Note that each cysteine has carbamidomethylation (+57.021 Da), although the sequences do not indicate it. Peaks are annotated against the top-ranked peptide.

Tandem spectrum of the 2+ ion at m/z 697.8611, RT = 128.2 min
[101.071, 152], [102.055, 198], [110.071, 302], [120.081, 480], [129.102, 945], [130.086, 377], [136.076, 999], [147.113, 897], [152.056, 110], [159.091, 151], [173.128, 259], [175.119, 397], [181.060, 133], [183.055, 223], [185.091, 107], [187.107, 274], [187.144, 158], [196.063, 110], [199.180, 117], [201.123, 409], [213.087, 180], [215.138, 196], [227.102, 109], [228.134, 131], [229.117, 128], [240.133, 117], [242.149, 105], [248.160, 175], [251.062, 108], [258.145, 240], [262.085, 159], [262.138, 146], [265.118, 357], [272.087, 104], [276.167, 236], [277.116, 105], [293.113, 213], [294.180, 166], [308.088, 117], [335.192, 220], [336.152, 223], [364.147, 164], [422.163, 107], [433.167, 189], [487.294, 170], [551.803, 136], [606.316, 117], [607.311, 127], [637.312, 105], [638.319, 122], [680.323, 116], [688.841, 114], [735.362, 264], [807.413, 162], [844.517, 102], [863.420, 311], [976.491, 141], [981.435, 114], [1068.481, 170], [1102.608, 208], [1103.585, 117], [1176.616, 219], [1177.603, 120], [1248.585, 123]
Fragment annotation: 102.055 (Imm-E); 129.102 (y1-H2O+); 130.086 (y1-NH3+); 136.076 (Imm-Y); 147.113 (y1+); 262.138 (y2+); 265.118 (a2+); 293.113 (b2+); 422.163 (b3+); 487.294 (y8++); 551.803 (y9++); 844.517 (y7+); 1102.608 (y9+)
Likeliest peptide: YEEEIRVLTDK [99%]
Mass error: -0.9 ppm | Share of listed intensity explained: 35% | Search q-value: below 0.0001 | From protein: Tropomyosin 2 (beta) (tpm2, A0A0R4IM99) | Location: 221-231 | Taxon: Danio rerio | Observed mass: 1393.708 Da

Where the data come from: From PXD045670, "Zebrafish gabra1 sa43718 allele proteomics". This one is from Danio rerio. Sample details: material: whole brain homogenate. The protein sample was treated with trypsin for digestion. Acquired on Q Exactive.